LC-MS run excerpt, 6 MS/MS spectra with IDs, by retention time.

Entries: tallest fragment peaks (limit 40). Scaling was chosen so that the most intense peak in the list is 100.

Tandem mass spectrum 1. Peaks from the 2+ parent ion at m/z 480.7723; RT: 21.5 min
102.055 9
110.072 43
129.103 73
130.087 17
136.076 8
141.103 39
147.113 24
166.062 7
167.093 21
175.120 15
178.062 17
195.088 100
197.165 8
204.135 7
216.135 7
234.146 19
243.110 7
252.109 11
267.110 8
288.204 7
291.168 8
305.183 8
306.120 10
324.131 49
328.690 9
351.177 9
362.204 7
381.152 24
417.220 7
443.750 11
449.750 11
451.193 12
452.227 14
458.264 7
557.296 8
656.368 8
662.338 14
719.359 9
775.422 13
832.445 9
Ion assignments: y1 +K 147.113; y5 662.338; y6 +G 719.359; y7 +I 832.445; b5 557.296; y1-H2O 129.103; y1-NH3 130.087; y6-H2O^2+ 351.177; E immonium 102.055
ID: KIGEEEKK (confidence 90%)
Precursor mass error: +1.3 ppm; Measured neutral mass: 959.530 Da; Order taken from the database: E6-K7

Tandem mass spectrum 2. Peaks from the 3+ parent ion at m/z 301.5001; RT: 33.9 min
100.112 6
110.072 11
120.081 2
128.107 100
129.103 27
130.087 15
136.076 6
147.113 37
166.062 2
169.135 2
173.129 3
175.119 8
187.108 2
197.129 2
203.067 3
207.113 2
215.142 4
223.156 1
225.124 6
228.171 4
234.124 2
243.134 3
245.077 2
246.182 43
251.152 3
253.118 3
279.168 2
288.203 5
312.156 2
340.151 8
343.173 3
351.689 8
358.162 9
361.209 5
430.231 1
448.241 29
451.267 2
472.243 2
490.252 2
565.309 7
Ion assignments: y1 +R 175.119; y2 +I 288.203; y3 +Y 451.267; y4 +N 565.309; y5^2+ +H 351.689; y5-NH3^2+ 343.173; a2 173.129; H immonium 110.072; Y immonium 136.076
ID: SLHNYIR (confidence 90%); or LLEGEDVK (confidence 5%)
More than one peptide fits the precursor and some of the fragments.
Precursor mass error: +1.6 ppm; Measured neutral mass: 901.478 Da; Order taken from the database: S1-L2

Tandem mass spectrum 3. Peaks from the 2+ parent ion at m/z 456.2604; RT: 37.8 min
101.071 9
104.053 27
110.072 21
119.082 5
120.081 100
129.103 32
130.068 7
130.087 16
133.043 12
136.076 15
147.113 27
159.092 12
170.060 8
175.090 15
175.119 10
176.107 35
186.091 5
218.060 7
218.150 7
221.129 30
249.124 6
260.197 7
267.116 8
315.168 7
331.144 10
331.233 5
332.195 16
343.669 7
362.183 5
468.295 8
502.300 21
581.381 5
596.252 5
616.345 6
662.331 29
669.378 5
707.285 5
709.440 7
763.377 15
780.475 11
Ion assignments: y1 +K 147.113; y2 +L 260.197; y3 +A 331.233; y4 +H 468.295; y5 +I 581.381; y6 +Q 709.440; y7 +A 780.475; b3 +MAQ 331.144; y1-H2O 129.103; y1-NH3 130.087; a2 175.090; Q immonium 101.071; M immonium 104.053; H immonium 110.072
ID: MAQIHALK (confidence 99%)
Precursor mass error: +0.4 ppm; Protein match: Carboxylic ester hydrolase (Bmcce-7, E1CGA6); Measured neutral mass: 910.506 Da; Order taken from the database: none

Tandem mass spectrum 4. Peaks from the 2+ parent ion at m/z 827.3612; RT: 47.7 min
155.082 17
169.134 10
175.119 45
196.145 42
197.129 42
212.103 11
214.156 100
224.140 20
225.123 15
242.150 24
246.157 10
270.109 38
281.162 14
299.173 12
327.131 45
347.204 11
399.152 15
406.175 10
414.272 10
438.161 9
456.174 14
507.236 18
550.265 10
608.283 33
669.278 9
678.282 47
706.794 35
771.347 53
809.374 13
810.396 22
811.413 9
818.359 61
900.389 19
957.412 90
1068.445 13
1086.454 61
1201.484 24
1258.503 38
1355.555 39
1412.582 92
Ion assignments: y1 +R 175.119; y2 +A 246.157; y3 +T 347.204; y4 +C[Carbamidomethyl] 507.236; y5 +T 608.283; y6 +Y 771.347; y7 +E 900.389; y8 +G 957.412; y9 +E 1086.454; y10 +D 1201.484; y11 +G 1258.503; y12 +P 1355.555; y12^2+ 678.282; y13 +G 1412.582; y13^2+ 706.794; b2 +QI 242.150; b3 +G 299.173; y9-H2O 1068.445; y12-H2O^2+ 669.278; b2-H2O 224.140; b2-NH3 225.123; b3-H2O 281.162; b6-H2O 550.265; a2 214.156; p-H2O^2+ 818.359; GP internal 155.082; GPG internal 212.103; PGD internal 270.109; GPGD internal 327.131; PGDE internal 399.152; PGDEG internal 456.174
ID: QIGPGDEGEYTC[Carbamidomethyl]TAR (confidence 99%)
Precursor mass error: -1.3 ppm; Protein match: KETTIN (Bmkettin, Q8T103); Measured neutral mass: 1652.708 Da; Order taken from the database: Q1-I2

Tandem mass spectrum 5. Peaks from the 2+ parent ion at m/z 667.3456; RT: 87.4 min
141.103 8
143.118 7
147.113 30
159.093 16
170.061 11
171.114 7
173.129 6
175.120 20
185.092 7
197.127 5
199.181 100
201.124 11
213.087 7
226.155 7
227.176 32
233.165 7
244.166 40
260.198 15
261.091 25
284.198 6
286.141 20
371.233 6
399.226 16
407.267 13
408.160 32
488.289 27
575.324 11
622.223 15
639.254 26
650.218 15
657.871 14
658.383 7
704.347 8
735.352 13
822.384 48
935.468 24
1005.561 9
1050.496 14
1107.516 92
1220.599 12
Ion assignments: y1 +K 147.113; y2 +P 244.166; y4 +PF 488.289; y5 +S 575.324; y6 +C[Carbamidomethyl] 735.352; y7 +S 822.384; y8 +I 935.468; y9 +D 1050.496; y10 +G 1107.516; y11 +L 1220.599; b2 +LL 227.176; b3 +G 284.198; b4 +D 399.226; y2-H2O 226.155; a2 199.181; a4 371.233; LG-CO internal 143.118; LG internal 171.114; IS-CO internal 173.129; SP internal 185.092; IS internal 201.124; LGD internal 286.141
ID: LLGDISC[Carbamidomethyl]SPFPK (confidence 99%)
Precursor mass error: +1.4 ppm; Protein match: NEDD8-activating enzyme E1 regulatory subunit (101736100, A0A8R2ANG8); Measured neutral mass: 1332.677 Da; Order taken from the database: P9-F10

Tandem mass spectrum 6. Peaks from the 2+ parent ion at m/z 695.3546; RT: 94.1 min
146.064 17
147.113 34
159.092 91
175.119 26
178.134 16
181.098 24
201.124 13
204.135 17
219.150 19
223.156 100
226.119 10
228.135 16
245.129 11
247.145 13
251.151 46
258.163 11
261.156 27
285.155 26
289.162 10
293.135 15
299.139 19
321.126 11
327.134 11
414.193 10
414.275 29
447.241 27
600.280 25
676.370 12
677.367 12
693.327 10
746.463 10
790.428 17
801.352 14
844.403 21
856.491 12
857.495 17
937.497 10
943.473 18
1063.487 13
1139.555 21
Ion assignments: y1 +K 147.113; y2 +N 261.156; y3 +W 447.241; y6 +PFV 790.428; y7 +F 937.497; y9 +SD 1139.555; b2 +HI 251.151; b5 +SDF 600.280; b7 +PF 844.403; b8 +V 943.473; a2 223.156; IS internal 201.124; FV-CO internal 219.150; FP internal 245.129; FV internal 247.145; W immonium 159.092
ID: HISDFPFVWNK (confidence 99%)
Precursor mass error: +5.0 ppm; Protein match: Uncharacterized protein (A0A8R2M2D5); Measured neutral mass: 1388.695 Da; Order taken from the database: H1-I2, S3-D4, P6-F7

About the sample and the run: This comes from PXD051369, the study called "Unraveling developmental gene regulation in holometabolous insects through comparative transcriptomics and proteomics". The sample derives from Bombyx mori. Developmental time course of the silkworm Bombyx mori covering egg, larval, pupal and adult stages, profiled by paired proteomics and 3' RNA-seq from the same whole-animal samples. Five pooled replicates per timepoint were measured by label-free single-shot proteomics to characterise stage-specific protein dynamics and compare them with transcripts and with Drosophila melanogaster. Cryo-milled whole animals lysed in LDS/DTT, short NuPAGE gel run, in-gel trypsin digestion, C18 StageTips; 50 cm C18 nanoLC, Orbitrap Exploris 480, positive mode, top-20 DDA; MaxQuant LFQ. Conditions of this sample: material: whole animal; time: pupa, day 3 post-pupation; stage: pupa. Protease used: trypsin. Measured on Orbitrap Exploris 480 (HCD).